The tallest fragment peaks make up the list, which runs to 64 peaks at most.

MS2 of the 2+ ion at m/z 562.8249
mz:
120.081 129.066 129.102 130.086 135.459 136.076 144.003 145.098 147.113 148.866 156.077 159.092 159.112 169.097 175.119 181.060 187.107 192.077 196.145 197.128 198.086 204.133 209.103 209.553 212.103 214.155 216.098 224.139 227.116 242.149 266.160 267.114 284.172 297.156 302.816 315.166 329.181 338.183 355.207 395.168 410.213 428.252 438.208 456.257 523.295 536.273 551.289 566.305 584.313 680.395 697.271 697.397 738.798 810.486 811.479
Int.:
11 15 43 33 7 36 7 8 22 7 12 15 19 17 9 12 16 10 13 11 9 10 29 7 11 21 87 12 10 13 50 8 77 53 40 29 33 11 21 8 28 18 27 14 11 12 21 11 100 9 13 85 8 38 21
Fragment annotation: y1 +K at 147.113, y2 +H at 284.172, y3 +A at 355.207, y4 +T at 456.257, y6 +GA at 584.313, y7 +L at 697.397, y8 +L at 810.486, b2 +VS at 187.107, b3 +Q at 315.166, b4 +L at 428.252, y1-H2O at 129.102, y1-NH3 at 130.086, y2-H2O at 266.160, y3-NH3 at 338.183, y6-H2O at 566.305, b2-H2O at 169.097, b3-H2O at 297.156, a2 at 159.112, internal GA at 129.066, internal SQ-H2O at 198.086, internal AH at 209.103, internal QL-CO at 214.155, internal SQ at 216.098, internal QL at 242.149, internal SQL at 329.181
Proposed sequence: VSQLLGATAHK
How sure: confident
Elemental formula: C49H85N15O15
Precursor error: +0.3 ppm
Intensity explained: 68%
Backbone bonds with an ion: 8 of 10
Protein match: 7-cyano-7-deazaguanine synthase (queC, B4EU60)
Location: 49-59
Species: Proteus mirabilis
Order not fixed by the main ion series: V1-S2, G6-A7

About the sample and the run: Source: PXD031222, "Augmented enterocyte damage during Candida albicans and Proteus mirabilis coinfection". Organisms in this study: Candida albicans and Proteus mirabilis HI4320. Sample details: strain: HI4320; medium: KBM cell culture medium; treatment: none (unconditioned medium); time: 5 h. Enzyme: trypsin. Mass spectrometer: Q Exactive HF.